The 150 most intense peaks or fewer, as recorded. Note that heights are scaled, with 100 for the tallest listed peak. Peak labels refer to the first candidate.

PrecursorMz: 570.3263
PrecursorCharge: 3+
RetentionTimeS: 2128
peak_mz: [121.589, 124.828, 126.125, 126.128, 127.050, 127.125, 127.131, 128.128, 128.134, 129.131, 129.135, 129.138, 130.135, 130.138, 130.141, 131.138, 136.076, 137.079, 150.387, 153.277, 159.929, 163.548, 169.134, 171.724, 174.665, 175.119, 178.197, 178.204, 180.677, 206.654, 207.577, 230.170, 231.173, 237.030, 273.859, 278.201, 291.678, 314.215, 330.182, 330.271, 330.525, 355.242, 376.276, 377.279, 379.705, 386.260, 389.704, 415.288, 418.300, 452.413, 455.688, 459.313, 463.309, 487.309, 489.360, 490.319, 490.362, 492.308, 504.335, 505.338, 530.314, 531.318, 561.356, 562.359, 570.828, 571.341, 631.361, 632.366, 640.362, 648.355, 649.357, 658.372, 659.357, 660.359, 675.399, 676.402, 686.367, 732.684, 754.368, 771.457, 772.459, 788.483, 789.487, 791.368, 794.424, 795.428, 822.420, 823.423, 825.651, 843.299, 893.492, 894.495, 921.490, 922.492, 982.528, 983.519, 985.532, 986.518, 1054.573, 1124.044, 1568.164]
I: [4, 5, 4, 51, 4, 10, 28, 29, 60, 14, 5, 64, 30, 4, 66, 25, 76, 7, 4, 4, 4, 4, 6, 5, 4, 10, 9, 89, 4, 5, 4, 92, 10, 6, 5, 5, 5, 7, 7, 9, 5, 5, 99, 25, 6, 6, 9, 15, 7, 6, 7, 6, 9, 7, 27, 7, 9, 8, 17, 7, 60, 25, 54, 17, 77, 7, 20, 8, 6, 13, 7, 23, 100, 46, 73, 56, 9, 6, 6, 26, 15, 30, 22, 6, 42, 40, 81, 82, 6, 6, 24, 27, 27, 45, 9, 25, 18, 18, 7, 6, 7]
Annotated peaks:
376.276: y1
504.335: y2
561.356: y3
675.399: y4
788.483: y5
415.288: b2
530.314: b3
659.357: b4
330.182: b4 2+
822.420: b5
921.490: b6
487.309: y2-NH3
658.372: y4-NH3
771.457: y5-NH3
330.271: a1
631.361: a4
794.424: a5
893.492: a6
136.076: Imm-Y
230.170: cleaved tag
126.125: reporter ion
126.128: reporter ion
127.125: reporter ion
127.131: reporter ion
128.128: reporter ion
128.134: reporter ion
129.131: reporter ion
129.135: reporter ion
129.138: reporter ion
130.135: reporter ion
130.138: reporter ion
130.141: reporter ion
131.138: reporter ion
137.079: Imm-Y 13C
231.173: cleaved tag 13C
377.279: y1 13C
505.338: y2 13C
531.318: b3 13C
562.359: y3 13C
632.366: a4 13C
660.359: b4 13C
676.402: y4 13C
772.459: y5-NH3 13C
789.487: y5 13C
795.428: a5 13C
823.423: b5 13C
894.495: a6 13C
Peptide: K[+229.1629]GDEYVINGQK[+229.1629] (fairly confident)
Calculated monoisotopic mass: 1707.9561 Da
Backbone bonds with an ion: 9 of 10
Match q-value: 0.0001
From protein: Medium-chain specific acyl-CoA dehydrogenase, mitochondrial (Acadm, P45952)
Position in protein: 179-189
Taxon: Mus musculus
Neutral mass: 1707.957 Da

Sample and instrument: The sample derives from Mus musculus. Conditions of this sample: run type: fraction series; material: liver; genotype: Hlcs floxed; time: 24 h fasted; tmt mix: eGFP-injected control and iCre-injected Hlcs liver knockout; fraction: 15. Digest: trypsin. These are HCD spectra acquired on Orbitrap Fusion Lumos.